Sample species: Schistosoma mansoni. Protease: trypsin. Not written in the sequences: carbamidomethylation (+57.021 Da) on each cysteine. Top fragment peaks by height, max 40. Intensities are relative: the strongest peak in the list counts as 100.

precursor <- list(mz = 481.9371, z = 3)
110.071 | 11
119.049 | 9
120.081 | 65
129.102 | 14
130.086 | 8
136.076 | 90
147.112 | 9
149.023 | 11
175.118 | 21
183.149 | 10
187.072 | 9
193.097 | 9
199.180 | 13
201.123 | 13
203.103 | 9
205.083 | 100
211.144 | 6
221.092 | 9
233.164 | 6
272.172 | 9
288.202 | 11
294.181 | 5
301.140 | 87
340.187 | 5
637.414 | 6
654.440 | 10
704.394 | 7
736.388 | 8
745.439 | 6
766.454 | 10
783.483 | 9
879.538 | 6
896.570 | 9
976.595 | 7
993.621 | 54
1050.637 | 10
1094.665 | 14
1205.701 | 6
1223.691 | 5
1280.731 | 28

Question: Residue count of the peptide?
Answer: Number of residues: 12.

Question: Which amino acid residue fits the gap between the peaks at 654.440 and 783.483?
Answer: The difference is 129.043, which corresponds to glutamate (E), residue mass 129.043.

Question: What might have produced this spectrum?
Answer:
  YGETPLELIRPR | 99%

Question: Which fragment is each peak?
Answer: y1+ 175.118; y2+ 272.172; y5+ 654.440; y6+ 783.483; y7+ 896.570; y8+ 993.621; y9+ 1094.665; y11+ 1280.731; b2+ 221.092; y5-NH3+ 637.414; y6-NH3+ 766.454; y7-NH3+ 879.538; y8-NH3+ 976.595; y10-H2O+ 1205.701; a2+ 193.097; int. PL-CO 183.149; int. GE 187.072; int. PL 211.144; int. PLE 340.187; Y immonium 136.076